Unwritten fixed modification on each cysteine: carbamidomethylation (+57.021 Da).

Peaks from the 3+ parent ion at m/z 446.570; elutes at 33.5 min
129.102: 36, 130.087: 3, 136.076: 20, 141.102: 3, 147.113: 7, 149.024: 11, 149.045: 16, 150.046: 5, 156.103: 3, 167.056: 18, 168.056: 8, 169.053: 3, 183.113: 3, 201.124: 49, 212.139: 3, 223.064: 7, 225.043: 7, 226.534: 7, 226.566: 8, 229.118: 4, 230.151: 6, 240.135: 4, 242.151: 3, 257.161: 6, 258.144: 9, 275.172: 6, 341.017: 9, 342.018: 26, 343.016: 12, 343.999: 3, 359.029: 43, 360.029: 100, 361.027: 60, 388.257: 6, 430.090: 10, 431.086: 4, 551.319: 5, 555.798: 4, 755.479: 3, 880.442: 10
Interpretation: DLTKEEAYIQK (very strong, 99%)
Neutral mass: 1336.688 Da
Matched peaks: 201.124 a2, 129.102 y1-H2O, 136.076 imm Y, 880.442 y7, 258.144 y2-NH3, 147.113 y1, 275.172 y2, 257.161 y2-H2O, 388.257 y3, 551.319 y4, 229.118 b2, 130.087 y1-NH3

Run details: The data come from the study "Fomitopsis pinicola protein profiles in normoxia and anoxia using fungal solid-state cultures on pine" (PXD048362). This sample is of Fomitopsis pinicola origin. Proteins were digested with trypsin. Source instrument: Orbitrap Exploris 480.